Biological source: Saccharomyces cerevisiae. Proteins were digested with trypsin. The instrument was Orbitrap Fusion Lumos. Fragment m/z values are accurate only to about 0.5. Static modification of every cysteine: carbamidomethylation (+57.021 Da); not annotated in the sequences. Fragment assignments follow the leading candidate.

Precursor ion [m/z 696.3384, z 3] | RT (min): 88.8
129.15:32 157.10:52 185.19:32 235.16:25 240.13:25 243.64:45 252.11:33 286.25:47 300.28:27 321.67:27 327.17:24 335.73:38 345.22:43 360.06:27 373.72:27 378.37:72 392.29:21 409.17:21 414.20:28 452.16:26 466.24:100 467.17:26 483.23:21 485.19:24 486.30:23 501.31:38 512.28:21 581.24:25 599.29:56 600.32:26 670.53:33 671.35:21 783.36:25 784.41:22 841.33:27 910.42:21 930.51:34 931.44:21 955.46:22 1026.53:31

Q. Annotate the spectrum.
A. y3 at 345.22; y4 at 512.28; y5 at 599.29; y5(2+) at 300.28; y7 at 841.33; y8 at 955.46; y9 at 1026.53; b2 at 185.19; b6(2+) at 335.73; b7 at 783.36; b7(2+) at 392.29; b8 at 930.51; b8(2+) at 466.24; b10(3+) at 378.37; y1-H2O at 129.15; y4-H3PO4 at 414.20; y5-H3PO4 at 501.31; y5-H2O at 581.24; a2 at 157.10; y5 M+1 at 600.32; b8 M+1 at 931.44

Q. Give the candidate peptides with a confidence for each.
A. LAPHHNIFMANLESS[Phospho]PTK
Confidence: 90%
Next best: none close

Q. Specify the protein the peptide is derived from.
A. SWI5-dependent HO expression protein 3 (SHE3, P38272), residues 14 to 31.

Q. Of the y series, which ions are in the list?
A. y3, y4, y5, y7, y8 and y9.

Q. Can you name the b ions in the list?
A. b2, b6, b7, b8 and b10.